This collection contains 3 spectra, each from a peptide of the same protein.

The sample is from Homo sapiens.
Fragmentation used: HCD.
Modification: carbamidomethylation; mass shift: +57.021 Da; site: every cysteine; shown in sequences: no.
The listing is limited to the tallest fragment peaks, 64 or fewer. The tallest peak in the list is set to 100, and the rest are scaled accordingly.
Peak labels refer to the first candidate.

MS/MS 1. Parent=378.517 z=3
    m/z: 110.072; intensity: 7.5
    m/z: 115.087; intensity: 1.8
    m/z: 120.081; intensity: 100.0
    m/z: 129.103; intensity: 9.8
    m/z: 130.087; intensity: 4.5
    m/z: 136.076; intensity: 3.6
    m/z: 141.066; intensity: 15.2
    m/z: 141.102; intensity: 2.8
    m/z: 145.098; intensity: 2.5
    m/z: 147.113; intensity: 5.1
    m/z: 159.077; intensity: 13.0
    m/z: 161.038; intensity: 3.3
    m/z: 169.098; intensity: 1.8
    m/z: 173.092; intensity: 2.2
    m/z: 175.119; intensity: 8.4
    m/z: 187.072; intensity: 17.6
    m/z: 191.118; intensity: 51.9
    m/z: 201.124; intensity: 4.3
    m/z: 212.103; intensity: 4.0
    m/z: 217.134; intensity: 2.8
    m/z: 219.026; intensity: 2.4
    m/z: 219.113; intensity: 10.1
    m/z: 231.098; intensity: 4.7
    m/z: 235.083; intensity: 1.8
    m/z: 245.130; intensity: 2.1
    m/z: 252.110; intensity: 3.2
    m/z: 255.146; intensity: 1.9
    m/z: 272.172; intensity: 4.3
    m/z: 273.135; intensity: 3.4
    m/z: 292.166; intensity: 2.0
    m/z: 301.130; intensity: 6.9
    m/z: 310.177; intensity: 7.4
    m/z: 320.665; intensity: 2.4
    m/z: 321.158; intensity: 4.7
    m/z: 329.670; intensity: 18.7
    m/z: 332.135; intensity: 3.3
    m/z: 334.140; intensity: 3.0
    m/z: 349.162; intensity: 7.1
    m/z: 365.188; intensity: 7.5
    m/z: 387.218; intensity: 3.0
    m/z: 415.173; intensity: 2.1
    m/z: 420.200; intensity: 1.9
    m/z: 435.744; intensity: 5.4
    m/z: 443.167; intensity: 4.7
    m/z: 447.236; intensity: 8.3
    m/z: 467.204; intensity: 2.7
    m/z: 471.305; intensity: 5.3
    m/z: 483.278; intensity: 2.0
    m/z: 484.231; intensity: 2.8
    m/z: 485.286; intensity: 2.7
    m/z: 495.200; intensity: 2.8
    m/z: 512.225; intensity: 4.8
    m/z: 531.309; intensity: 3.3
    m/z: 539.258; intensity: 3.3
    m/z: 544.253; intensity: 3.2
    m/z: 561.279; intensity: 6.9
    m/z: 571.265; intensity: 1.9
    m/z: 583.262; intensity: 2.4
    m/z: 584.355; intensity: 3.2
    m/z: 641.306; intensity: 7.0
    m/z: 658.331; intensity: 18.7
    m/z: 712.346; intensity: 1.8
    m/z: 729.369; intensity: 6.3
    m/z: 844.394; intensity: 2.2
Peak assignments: 147.11 (y1+), 310.18 (y2+), 447.24 (y3+), 561.28 (y4+), 658.33 (y5+), 329.67 (y5++), 729.37 (y6+), 365.19 (y6++), 844.39 (y7+), 219.11 (b2+), 129.10 (y1-H2O+), 130.09 (y1-NH3+), 292.17 (y2-H2O+), 544.25 (y4-NH3+), 641.31 (y5-NH3+), 321.16 (y5-NH3++), 712.35 (y6-NH3+), 191.12 (a2+), 141.10 (AP-CO internal), 159.08 (AD-CO internal), 169.10 (AP internal), 187.07 (AD internal), 212.10 (PN internal), 252.11 (NH internal), 273.14 (HY-CO internal), 301.13 (HY internal), 334.14 (FAD internal), 349.16 (PNH internal), 415.17 (NHY internal), 420.20 (APNH internal), 512.23 (PNHY internal), 110.07 (immonium H), 120.08 (immonium F), 136.08 (immonium Y)
Interpretation: AFADAPNHYK
Certainty: firm

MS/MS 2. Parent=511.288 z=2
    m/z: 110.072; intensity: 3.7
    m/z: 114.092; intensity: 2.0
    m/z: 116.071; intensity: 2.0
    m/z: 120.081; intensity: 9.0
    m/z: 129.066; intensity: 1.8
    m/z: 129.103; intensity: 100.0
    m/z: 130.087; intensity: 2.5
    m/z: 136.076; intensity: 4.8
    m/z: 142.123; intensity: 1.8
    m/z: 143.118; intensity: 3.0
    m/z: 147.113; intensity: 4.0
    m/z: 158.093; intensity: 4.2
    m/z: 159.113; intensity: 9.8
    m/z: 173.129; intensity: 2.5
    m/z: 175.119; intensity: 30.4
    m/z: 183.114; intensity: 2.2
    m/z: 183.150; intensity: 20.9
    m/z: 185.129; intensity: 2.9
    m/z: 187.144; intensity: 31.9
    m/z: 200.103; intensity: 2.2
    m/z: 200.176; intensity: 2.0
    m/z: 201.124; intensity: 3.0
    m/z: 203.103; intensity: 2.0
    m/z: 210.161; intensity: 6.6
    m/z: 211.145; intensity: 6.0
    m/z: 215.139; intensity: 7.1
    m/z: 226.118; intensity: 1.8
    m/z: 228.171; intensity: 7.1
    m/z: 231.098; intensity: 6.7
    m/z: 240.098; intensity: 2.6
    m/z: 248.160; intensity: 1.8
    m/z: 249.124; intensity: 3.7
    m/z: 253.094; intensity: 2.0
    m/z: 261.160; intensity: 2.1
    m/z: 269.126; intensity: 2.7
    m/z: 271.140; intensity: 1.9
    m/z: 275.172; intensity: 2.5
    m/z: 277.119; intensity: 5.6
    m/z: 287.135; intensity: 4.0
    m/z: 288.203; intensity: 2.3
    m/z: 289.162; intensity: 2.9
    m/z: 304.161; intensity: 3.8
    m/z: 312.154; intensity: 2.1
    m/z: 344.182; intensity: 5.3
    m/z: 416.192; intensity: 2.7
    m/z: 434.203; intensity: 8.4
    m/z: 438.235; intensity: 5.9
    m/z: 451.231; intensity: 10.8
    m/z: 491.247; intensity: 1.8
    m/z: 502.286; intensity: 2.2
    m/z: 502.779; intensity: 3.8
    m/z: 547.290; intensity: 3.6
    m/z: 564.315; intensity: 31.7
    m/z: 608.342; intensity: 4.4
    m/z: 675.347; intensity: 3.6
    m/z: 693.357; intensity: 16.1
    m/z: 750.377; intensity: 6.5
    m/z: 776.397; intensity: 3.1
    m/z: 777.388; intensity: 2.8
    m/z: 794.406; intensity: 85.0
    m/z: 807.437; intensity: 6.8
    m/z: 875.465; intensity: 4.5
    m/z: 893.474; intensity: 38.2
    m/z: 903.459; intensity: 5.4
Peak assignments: 175.12 (y1+), 304.16 (y2+), 451.23 (y3+), 564.32 (y4+), 693.36 (y5+), 794.41 (y6+), 893.47 (y7+), 228.17 (b2+), 158.09 (y1-NH3+), 287.14 (y2-NH3+), 434.20 (y3-NH3+), 547.29 (y4-NH3+), 675.35 (y5-H2O+), 776.40 (y6-H2O+), 875.47 (y7-H2O+), 438.24 (y7-H2O++), 210.16 (b2-H2O+), 211.15 (b2-NH3+), 200.18 (a2+), 502.29 (parent-H2O++), 502.78 (parent-NH3++), 173.13 (VT-CO internal), 183.11 (VT-H2O internal), 201.12 (VT internal), 203.10 (TE-CO internal), 231.10 (TE internal), 249.12 (FE-CO internal), 261.16 (IF internal), 277.12 (FE internal), 344.18 (TEI internal), 491.25 (TEIF internal), 120.08 (immonium F)
Interpretation: KVTEIFER
Certainty: firm

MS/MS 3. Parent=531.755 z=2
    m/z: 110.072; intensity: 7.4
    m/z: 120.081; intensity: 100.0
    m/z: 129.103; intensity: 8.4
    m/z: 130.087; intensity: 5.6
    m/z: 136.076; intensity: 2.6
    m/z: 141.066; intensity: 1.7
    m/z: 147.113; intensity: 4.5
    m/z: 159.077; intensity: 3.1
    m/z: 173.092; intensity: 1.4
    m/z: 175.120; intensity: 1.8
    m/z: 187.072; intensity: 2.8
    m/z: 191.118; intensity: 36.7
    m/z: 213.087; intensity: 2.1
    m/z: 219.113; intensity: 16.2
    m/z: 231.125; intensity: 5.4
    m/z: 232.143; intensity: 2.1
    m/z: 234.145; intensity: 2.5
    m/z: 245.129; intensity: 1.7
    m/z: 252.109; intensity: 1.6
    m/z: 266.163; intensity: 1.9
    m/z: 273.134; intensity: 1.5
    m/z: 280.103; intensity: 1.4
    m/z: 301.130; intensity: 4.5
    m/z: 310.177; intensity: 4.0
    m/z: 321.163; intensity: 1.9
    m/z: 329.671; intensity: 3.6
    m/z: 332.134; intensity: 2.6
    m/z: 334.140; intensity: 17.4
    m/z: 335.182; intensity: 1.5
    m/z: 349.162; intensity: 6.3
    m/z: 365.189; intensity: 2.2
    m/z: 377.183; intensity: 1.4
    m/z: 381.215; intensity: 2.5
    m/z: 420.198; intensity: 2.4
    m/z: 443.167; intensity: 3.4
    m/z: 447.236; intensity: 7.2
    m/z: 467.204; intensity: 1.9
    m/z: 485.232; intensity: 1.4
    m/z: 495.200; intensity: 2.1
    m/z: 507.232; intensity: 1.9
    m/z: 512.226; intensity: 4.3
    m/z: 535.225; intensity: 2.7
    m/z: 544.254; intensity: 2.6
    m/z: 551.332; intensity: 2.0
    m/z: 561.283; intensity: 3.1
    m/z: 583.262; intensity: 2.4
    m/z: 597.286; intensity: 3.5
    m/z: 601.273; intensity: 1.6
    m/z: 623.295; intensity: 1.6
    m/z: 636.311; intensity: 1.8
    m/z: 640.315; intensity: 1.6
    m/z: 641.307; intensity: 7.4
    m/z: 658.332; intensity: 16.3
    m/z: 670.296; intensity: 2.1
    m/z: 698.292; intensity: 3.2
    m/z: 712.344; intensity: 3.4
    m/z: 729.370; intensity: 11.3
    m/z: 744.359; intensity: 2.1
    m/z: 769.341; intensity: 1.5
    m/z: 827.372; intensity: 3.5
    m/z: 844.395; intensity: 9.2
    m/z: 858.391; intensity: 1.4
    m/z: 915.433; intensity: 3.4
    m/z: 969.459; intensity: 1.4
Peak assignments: 147.11 (y1+), 310.18 (y2+), 447.24 (y3+), 561.28 (y4+), 658.33 (y5+), 329.67 (y5++), 729.37 (y6+), 365.19 (y6++), 844.40 (y7+), 915.43 (y8+), 219.11 (b2+), 334.14 (b3+), 129.10 (y1-H2O+), 130.09 (y1-NH3+), 544.25 (y4-NH3+), 641.31 (y5-NH3+), 712.34 (y6-NH3+), 827.37 (y7-NH3+), 191.12 (a2+), 159.08 (AD-CO internal), 187.07 (AD internal), 252.11 (NH internal), 273.13 (HY-CO internal), 301.13 (HY internal), 349.16 (PNH internal), 420.20 (APNH internal), 512.23 (PNHY internal), 110.07 (immonium H), 120.08 (immonium F), 136.08 (immonium Y)
Interpretation: FADAPNHYK
Certainty: firm

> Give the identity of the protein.
TBC1 domain family member 22A (TBC1D22A, Q8WUA7).

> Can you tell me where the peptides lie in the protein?
KVTEIFER (297-304), AFADAPNHYK (507-516), FADAPNHYK (508-516).

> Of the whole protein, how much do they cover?
18 out of 517 residues (3%).